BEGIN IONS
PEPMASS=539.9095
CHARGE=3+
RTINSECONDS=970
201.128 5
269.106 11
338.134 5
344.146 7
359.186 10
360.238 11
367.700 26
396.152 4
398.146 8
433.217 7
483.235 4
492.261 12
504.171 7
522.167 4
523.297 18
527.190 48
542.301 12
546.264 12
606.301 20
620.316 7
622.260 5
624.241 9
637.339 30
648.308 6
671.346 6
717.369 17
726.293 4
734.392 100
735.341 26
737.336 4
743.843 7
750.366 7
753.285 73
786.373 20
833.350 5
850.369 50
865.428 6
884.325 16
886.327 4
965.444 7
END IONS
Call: MHEEPEMPNYGKR
Probability: 99%
PTMs: none | Molecular formula: C68H104N20O22S2 | Theoretical neutral mass: 1616.7075 Da | Protein: Methionine aminopeptidase (map, A0ABY0M3M3) | Residues the ladder does not order: G11-R13
Identified fragments:
  269.106 b2
  359.186 y6-NH3++
  360.238 y3
  367.700 y6++
  396.152 HEE internal
  398.146 b3
  433.217 y7++
  523.297 y4
  527.190 b4
  546.264 y9++
  620.316 y5-NH3
  624.241 b5
  637.339 y5
  717.369 y6-NH3
  734.392 y6
  743.843 y12++
  753.285 b6
  865.428 y7
  884.325 b7
Probably mixed in: DLDENGM[+15.9949]IR/2 at m/z 539.74, with b3 344.146, y4 492.261, y5 606.301, y6 735.341, y7 850.369

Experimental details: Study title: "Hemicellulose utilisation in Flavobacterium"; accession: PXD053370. The sample was obtained from Flavobacterium sp. F52. Recorded for this sample: material: whole cells; medium: minimal A medium with glucose. Digested with trypsin. MS/MS acquired on Orbitrap Fusion.